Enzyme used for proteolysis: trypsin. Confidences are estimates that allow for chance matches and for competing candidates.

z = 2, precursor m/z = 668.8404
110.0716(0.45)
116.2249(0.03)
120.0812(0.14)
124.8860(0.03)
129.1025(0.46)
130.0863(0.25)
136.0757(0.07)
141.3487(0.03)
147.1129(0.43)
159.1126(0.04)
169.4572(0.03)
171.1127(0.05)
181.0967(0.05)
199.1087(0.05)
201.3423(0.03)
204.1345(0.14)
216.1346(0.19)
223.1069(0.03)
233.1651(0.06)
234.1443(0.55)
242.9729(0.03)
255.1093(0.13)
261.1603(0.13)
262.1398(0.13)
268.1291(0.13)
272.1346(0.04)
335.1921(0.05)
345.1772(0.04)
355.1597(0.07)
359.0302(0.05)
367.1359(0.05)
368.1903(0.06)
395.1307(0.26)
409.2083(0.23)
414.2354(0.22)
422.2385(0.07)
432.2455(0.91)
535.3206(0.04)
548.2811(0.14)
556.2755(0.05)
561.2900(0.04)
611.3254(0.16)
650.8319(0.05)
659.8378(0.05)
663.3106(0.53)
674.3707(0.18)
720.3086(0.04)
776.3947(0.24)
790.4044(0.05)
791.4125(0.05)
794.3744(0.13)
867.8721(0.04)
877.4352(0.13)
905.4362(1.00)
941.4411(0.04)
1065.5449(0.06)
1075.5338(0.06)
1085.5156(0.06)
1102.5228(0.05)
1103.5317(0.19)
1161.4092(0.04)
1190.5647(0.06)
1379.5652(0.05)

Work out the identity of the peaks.
y1-H2O = 129.1025; y1-NH3 = 130.0863; imm Y = 136.0757; y1 = 147.1129; internal PT-CO = 171.1127; internal PT-H2O = 181.0967; internal PT = 199.1087; y2-H2O = 216.1346; y2 = 234.1443; b2-NH3 = 255.1093; b2 = 272.1346; y3 = 335.1921; b3-NH3 = 368.1903; y4-H2O = 414.2354; y4 = 432.2455; b4 = 548.2811; y5 = 561.2900; y10(2+) = 611.3254; parent-H2O(2+) = 659.8378; b5 = 663.3106; y6 = 674.3707; b6 = 776.3947; a7 = 877.4352; b7 = 905.4362; y9 = 1065.5449; a9 = 1075.5338; b9-H2O = 1085.5156; b9 = 1103.5317; b10 = 1190.5647

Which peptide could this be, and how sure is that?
{"DRLYDLEPTSK": "very strong"}